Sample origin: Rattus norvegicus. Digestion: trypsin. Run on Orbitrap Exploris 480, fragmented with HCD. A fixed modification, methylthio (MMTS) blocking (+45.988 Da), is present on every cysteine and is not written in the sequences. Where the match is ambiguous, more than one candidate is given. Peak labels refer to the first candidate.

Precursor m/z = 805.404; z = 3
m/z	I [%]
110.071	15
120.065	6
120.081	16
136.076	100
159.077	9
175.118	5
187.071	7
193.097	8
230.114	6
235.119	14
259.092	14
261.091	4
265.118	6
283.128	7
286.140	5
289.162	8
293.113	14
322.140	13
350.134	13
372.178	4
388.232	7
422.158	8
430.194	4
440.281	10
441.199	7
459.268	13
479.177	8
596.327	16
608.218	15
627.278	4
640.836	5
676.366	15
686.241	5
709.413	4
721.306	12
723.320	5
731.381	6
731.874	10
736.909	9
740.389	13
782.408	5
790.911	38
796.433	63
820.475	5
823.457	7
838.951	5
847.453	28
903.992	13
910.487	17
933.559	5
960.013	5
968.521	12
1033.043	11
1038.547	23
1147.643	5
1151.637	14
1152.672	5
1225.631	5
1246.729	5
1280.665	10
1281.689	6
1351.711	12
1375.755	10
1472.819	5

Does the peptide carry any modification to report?
None.

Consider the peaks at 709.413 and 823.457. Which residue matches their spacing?
The two peaks differ by 114.044; this matches asparagine (N), residue mass 114.043.

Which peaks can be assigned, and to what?
175.118 is y1 +R, 289.162 is y2 +N, 388.232 is y3 +V, 459.268 is y4 +A, 596.327 is y5 +H, 709.413 is y6 +I, 823.457 is y7 +N, 910.487 is y8 +S, 1038.547 is y9 +Q, 1151.637 is y10 +I, 1280.665 is y11 +E, 640.836 is y11 2+, 1351.711 is y12 +A, 676.366 is y12 2+, 740.389 is y13 2+ +Q, 790.911 is y14 2+ +T, 847.453 is y15 2+ +L, 903.992 is y16 2+ +L, 968.521 is y17 2+ +E, 1033.043 is y18 2+ +E, 187.071 is b2 +DA, 350.134 is b3 +Y, 479.177 is b4 +E, 608.218 is b5 +E, 721.306 is b6 +L, 731.381 is y13-H2O 2+, 731.874 is y13-NH3 2+, 782.408 is y14-NH3 2+, 838.951 is y15-NH3 2+, 960.013 is y17-NH3 2+, 159.077 is a2, 322.140 is a3, 230.114 is int. TQ, 259.092 is int. EE, 265.118 is int. YE-CO, 293.113 is int. YE, 372.178 is int. EEL, 422.158 is int. YEE, 430.194 is int. TQAE, 110.071 is H immonium, 136.076 is Y immonium

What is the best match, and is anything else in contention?
DAYEELLTQAEIQSNIHAVNR, 0.99

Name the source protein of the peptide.
IQ motif containing GTPase activating protein 2 (Iqgap2, A0A8I6AM38), residues 283 to 303; the same sequence is also encoded elsewhere (other genes: 1).

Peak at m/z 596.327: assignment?
m/z 596.327 is y5: the last 5 residues (HAVNR), charge 1+.

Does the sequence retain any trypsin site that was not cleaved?
No missed sites.

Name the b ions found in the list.
b2, b3, b4, b5 and b6.